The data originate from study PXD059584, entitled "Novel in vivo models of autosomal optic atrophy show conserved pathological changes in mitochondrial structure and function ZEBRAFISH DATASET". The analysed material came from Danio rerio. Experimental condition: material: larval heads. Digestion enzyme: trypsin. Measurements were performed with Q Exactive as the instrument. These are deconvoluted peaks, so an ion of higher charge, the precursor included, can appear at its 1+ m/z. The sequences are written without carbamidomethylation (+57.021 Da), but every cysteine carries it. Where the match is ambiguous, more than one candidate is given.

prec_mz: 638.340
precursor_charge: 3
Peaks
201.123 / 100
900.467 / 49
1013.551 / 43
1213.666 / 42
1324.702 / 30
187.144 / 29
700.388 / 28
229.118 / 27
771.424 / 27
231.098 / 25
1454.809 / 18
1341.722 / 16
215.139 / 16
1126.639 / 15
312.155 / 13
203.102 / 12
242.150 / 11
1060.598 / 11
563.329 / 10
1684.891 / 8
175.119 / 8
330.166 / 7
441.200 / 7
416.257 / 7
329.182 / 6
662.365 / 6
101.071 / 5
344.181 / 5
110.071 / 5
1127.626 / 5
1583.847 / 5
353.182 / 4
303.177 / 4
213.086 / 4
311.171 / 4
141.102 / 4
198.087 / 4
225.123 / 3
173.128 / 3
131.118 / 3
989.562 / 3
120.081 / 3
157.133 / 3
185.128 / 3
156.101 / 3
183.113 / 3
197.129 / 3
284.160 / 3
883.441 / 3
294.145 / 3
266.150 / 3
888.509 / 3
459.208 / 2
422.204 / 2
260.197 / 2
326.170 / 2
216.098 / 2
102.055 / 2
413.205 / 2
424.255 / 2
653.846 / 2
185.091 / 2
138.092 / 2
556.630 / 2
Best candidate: DLTELQSLIEAHFLQR - firm
Formula: C85H137N23O27
Bond coverage: 14 of 15
Source protein: Troponin T2d, cardiac (tnnt2d, Q4QRC7)
Neutral mass: 1911.998 Da
Residues the ladder does not order: D1-L2
Annotated peaks: 101.071 imm(Q), 102.055 imm(E), 110.071 imm(H), 120.081 imm(F), 175.119 y1, 187.144 internal LT-CO, 197.129 internal LT-H2O, 198.087 internal QS-H2O, 201.123 a2, 203.102 internal TE-CO, 213.086 internal TE-H2O, 215.139 internal LT, 216.098 internal QS, 229.118 b2, 231.098 internal TE, 242.150 internal LQ, 303.177 y2, 311.171 internal LQS-H2O, 312.155 b3-H2O, 326.170 internal LTE-H2O, 329.182 internal LQS, 330.166 b3, 344.181 internal LTE, 416.257 y3, 441.200 b4-H2O, 459.208 b4, 563.329 y4, 662.365 y11-H2O++, 700.388 y5, 771.424 y6, 883.441 b8-NH3, 900.467 b8, 1013.551 b9, 1126.639 y9, 1213.666 y10, 1324.702 y11-NH3, 1341.722 y11, 1454.809 y12, 1583.847 y13, 1684.891 y14